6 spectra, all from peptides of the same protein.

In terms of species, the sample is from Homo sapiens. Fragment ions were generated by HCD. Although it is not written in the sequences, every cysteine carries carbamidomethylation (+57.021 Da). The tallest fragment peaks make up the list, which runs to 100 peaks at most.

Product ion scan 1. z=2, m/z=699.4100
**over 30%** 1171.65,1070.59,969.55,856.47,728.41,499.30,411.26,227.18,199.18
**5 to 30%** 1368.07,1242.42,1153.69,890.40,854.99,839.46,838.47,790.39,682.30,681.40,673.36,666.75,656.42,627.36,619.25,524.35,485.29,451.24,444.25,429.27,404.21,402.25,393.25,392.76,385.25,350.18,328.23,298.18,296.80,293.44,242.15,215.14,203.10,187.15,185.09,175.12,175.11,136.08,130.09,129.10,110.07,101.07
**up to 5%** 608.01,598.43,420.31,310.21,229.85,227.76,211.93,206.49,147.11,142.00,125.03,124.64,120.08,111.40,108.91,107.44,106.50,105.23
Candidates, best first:
1) LITTLQTQPGAVR (confidence 0.99)
Fragment matches: y1 175.12 | y4 402.25 | y5 499.30 | y6 627.36 | y7 728.41 | y8 856.47 | y9 969.55 | y9++ 485.29 | y10 1070.59 | y11 1171.65 | b2 227.18 | b3 328.23 | b4 429.27 | y8-H2O 838.47 | y8-NH3 839.46 | b3-H2O 310.21 | b4-H2O 411.26 | b5-H2O 524.35 | a2 199.18 | int(TT-CO) 175.11 | int(TT-H2O) 185.09 | int(IT-CO) 187.15 | int(TT) 203.10 | int(IT) 215.14 | int(LQ) 242.15 | int(TTLQ) 444.25 | imm(Q) 101.07

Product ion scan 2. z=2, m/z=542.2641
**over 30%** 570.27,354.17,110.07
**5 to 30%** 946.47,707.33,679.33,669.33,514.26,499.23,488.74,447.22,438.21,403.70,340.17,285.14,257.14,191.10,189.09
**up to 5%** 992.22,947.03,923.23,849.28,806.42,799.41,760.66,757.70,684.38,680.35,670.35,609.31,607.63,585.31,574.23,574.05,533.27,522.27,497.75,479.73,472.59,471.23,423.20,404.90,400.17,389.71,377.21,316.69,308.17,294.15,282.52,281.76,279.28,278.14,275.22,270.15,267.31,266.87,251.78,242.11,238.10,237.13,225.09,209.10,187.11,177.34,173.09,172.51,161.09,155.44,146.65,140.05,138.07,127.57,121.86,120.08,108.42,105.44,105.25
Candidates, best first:
1) HFDVAHVSTA (confidence 0.99)
Fragment matches: y2 191.10 | y3 278.14 | y4 377.21 | y5 514.26 | y6 585.31 | y7 684.38 | y8 799.41 | y9 946.47 | b2 285.14 | b3 400.17 | b4 499.23 | b5 570.27 | b6 707.33 | b6++ 354.17 | b7++ 403.70 | b8++ 447.22 | b9++ 497.75 | y2-H2O 173.09 | b8-H2O++ 438.21 | b9-H2O++ 488.74 | a2 257.14 | a4 471.23 | parent-H2O++ 533.27 | int(ST-CO) 161.09 | int(VS) 187.11 | int(ST) 189.09 | int(AH) 209.10 | int(HV) 237.13 | int(VAH) 308.17 | int(DVAH) 423.20 | imm(H) 110.07 | imm(F) 120.08

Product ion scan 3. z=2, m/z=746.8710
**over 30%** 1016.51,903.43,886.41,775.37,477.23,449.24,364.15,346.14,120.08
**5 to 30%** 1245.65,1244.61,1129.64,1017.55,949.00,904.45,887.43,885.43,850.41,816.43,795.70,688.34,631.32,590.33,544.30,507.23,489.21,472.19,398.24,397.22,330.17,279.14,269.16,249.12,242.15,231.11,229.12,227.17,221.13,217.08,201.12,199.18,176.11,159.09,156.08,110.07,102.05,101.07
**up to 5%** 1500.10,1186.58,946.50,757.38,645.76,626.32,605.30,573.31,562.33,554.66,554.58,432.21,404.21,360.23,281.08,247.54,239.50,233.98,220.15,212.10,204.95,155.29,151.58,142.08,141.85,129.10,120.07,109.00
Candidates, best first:
1) FTDLIQSGSFQLH (confidence 0.99)
Fragment matches: y1 156.08 | y2 269.16 | y3 397.22 | y4 544.30 | y5 631.32 | y6 688.34 | y7 775.37 | y8 903.43 | y9 1016.51 | y11 1244.61 | b2 249.12 | b3 364.15 | b4 477.23 | b5 590.33 | y7-H2O 757.38 | y8-H2O 885.43 | y8-NH3 886.41 | b2-H2O 231.11 | b3-H2O 346.14 | a2 221.13 | a4 449.24 | int(LI-CO) 199.18 | int(DL-CO) 201.12 | int(TD) 217.08 | int(LI) 227.17 | int(DL) 229.12 | int(IQ) 242.15 | int(TDL) 330.17 | imm(Q) 101.07 | imm(H) 110.07 | imm(F) 120.08

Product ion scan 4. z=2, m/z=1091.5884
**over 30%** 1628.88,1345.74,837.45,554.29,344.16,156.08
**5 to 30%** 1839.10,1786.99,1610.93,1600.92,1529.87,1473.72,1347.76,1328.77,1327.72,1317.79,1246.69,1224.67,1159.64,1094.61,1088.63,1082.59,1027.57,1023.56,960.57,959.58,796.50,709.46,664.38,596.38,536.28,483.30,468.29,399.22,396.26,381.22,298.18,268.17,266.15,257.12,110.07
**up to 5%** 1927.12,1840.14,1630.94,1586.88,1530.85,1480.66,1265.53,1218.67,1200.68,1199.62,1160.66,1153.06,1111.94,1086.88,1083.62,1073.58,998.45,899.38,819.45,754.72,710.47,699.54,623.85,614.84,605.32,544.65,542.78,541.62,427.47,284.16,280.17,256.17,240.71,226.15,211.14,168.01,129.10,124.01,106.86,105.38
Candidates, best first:
1) KPGISLLSYEASVPSVPISTH (confidence 0.99)
Fragment matches: y1 156.08 | y2 257.12 | y3 344.16 | y5 554.29 | y8 837.45 | y10 1023.56 | y14 1473.72 | b2 226.15 | b4 396.26 | b5 483.30 | b6 596.38 | b7 709.46 | b8 796.50 | b11 1159.64 | b12 1246.69 | b12++ 623.85 | b13 1345.74 | b16 1628.88 | y5-H2O 536.28 | b3-NH3 266.15 | b12-H2O++ 614.84 | b13-H2O 1327.72 | b13-H2O++ 664.38 | a12 1218.67 | parent-H2O++ 1082.59 | int(PI) 211.14 | int(PGI) 268.17 | int(PIS-H2O) 280.17 | int(SVP) 284.16 | int(PIS) 298.18 | int(PSVP) 381.22 | int(PIST) 399.22 | int(PGISL) 468.29 | imm(H) 110.07

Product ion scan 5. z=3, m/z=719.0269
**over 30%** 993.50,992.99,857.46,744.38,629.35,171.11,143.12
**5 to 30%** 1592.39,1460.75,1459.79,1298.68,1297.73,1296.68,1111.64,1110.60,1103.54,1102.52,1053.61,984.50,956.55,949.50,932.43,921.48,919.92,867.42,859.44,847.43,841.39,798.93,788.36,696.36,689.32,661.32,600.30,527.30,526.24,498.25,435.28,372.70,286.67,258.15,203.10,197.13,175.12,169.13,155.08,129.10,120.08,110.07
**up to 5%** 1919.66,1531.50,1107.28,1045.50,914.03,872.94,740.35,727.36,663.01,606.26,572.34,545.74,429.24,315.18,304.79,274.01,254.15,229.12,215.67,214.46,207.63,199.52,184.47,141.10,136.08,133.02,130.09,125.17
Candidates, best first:
1) AVSGPFHYWGPVIDGHFLR (confidence 0.90)
Fragment matches: y1 175.12 | y3 435.28 | y4 572.34 | y4++ 286.67 | y5 629.35 | y5++ 315.18 | y6 744.38 | y6++ 372.70 | y7 857.46 | y7++ 429.24 | y8 956.55 | y9 1053.61 | y9++ 527.30 | y10 1110.60 | y11 1296.68 | y16++ 949.50 | y17++ 992.99 | b2 171.11 | b3 258.15 | b7 696.36 | b9 1045.50 | b10 1102.52 | b11++ 600.30 | y6-NH3 727.36 | y17-NH3++ 984.50 | b8-H2O 841.39 | a2 143.12 | int(GP) 155.08 | int(PV-CO) 169.13 | int(PV) 197.13 | int(GPV) 254.15 | int(PFHYWG) 788.36 | imm(H) 110.07 | imm(F) 120.08 | imm(Y) 136.08 | y17++ M+1 993.50

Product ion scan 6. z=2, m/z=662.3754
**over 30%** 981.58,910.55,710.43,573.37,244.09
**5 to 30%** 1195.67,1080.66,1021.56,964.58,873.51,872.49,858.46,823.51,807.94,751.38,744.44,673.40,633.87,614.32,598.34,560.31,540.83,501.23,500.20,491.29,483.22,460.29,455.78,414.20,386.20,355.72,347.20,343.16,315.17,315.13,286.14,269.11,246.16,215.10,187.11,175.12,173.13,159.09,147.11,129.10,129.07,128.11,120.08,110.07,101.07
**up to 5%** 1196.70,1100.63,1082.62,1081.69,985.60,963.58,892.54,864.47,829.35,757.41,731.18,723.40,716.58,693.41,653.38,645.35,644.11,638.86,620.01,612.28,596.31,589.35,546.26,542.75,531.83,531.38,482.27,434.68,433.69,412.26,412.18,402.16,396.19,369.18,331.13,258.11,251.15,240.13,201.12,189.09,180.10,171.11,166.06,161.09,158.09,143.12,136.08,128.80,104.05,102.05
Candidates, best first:
1) GADVASIHLLTAR (confidence 0.99)
Fragment matches: y1 175.12 | y2 246.16 | y3 347.20 | y4 460.29 | y5 573.37 | y6 710.43 | y6++ 355.72 | y7 823.51 | y7++ 412.26 | y8 910.55 | y8++ 455.78 | y9 981.58 | y9++ 491.29 | y10 1080.66 | y10++ 540.83 | y11 1195.67 | y11++ 598.34 | b2 129.07 | b3 244.09 | b4 343.16 | b5 414.20 | b6 501.23 | b7 614.32 | b8 751.38 | y1-NH3 158.09 | y6-NH3 693.41 | y8-H2O 892.54 | y9-H2O 963.58 | y10-H2O++ 531.83 | b5-H2O 396.19 | b6-H2O 483.22 | b7-H2O 596.31 | a2 101.07 | a4 315.17 | a5 386.20 | int(VA-CO) 143.12 | int(VA) 171.11 | int(SI-CO) 173.13 | int(DV-CO) 187.11 | int(SI) 201.12 | int(DV) 215.10 | int(IH) 251.15 | int(ADV) 286.14 | imm(H) 110.07 | y9-H2O M+1 964.58

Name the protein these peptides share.
Thyroglobulin (TG, P01266).